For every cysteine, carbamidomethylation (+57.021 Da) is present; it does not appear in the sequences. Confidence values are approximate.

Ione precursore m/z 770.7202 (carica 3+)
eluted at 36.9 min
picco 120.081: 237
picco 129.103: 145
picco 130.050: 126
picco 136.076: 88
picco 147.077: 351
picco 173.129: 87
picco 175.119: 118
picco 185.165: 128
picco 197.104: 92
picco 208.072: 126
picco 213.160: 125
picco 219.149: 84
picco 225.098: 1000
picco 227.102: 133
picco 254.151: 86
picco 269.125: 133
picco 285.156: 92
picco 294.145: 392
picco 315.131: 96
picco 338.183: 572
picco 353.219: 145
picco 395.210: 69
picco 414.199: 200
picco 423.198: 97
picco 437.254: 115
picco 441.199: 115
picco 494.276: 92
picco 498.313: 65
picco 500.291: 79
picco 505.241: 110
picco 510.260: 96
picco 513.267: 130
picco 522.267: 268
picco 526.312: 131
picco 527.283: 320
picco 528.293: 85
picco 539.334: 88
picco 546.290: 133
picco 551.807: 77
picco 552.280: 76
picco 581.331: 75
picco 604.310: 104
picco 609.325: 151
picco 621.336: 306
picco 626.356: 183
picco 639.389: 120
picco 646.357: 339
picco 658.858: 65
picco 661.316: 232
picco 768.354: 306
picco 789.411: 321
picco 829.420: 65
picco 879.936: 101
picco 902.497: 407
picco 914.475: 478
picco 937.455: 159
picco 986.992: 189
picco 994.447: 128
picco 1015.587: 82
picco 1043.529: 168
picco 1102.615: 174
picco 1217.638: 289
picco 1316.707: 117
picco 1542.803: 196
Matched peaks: y1 +R (175.119) | y4 +EIE (546.290) | y5 +D (661.316) | y6 +K (789.411) | y6++ (395.210) | y7 +I (902.497) | y8 +I (1015.587) | y9 +S (1102.615) | y9++ (551.807) | y10 +D (1217.638) | y10++ (609.325) | y11 +V (1316.707) | y11++ (658.858) | y13 +PE (1542.803) | y14++ +D (829.420) | y15++ +T (879.936) | y16++ +D (937.455) | y17++ +V (986.992) | y18++ +L (1043.529) | b2 +SH (225.098) | b3 +L (338.183) | b4 +V (437.254) | b5 +D (552.280) | b7 +TD (768.354) | b9 +PE (994.447) | a2 (197.104) | int LV-CO (185.165) | int LV (213.160) | int PE (227.102) | int DPEV (441.199)
Rank 1: SHLVDTDPEVDSIIKDEIER
P(correct): 99%
Chemical formula: C98H160N26O38 | Error: +0.0 ppm | Matched intensity: 52% | Protein: Serine hydroxymethyltransferase, cytosolic (SHM2, P37291) | Residues: 15-34 | Taxon: Saccharomyces cerevisiae | Residues whose order the peaks leave open: S1-H2, P8-E9, E17-E19

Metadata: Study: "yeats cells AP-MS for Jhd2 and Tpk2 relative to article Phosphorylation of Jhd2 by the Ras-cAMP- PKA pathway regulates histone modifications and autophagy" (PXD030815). Organism: Saccharomyces cerevisiae. The study asks how glucose availability, via the Ras-cAMP-PKA pathway, regulates histone H3K4 trimethylation through phosphorylation of the demethylase Jhd2 by the PKA subunit Tpk2. Affinity purification-mass spectrometry of tagged Jhd2 and Tpk2 from yeast was used to find interacting proteins and to map Jhd2 phosphorylation sites (S321, S340). Recorded for this sample: material: affinity-purified protein complexes from cell lysate; medium: YPD rich medium; time: grown to OD600 1.0; extract: anti-FLAG or IgG bead affinity purification, on-bead trypsin digest. Enzyme: trypsin. Spectra from Q Exactive HF, fragmentation method HCD.